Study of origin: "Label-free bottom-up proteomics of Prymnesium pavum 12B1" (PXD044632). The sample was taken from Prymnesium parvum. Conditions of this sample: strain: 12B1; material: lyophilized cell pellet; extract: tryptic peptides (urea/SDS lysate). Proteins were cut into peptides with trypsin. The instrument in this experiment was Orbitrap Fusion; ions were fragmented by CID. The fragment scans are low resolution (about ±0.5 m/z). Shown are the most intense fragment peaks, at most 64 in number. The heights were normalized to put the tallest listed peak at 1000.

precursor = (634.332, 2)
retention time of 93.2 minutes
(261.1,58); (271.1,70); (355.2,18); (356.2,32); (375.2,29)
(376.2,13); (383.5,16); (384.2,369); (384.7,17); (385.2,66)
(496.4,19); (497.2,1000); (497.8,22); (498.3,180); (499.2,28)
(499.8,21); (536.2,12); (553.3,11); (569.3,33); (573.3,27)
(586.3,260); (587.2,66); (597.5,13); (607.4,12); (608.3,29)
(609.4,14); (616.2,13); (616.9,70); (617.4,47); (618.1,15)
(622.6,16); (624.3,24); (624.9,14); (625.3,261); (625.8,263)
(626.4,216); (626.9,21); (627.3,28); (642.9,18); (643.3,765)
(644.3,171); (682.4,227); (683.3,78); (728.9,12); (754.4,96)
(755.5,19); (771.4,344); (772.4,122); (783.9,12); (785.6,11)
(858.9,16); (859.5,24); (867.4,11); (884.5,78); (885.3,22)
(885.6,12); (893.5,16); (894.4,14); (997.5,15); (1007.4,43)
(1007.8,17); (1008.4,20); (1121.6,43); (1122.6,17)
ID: (fo)-IELLQGPNNNK
How sure: 0.90
Not ruled out: none
Modified residues: formylation on the N-terminus
Elemental formula: C54H90N16O19
Theoretical neutral mass: 1266.6568 Da
Explained intensity: 70%
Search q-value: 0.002
Neutral mass: 1266.649 Da
Order taken from the database: I1-E2, P7-N8
Annotated peaks:
y2	261.1
y3	375.2
y5	586.3
y6	643.3
y7	771.4
y8	884.5
b2	271.1
b3	384.2
b4	497.2
b6	682.4
b9	1007.4
b10	1121.6
y5-NH3	569.3
y7-NH3	754.4
b5-NH3	608.3
a3	356.2
y5 isotope	587.2
b5-NH3 isotope	609.4
y6 isotope	644.3
b6 isotope	683.3
y7-NH3 isotope	755.5
y7 isotope	772.4
b10 isotope	1122.6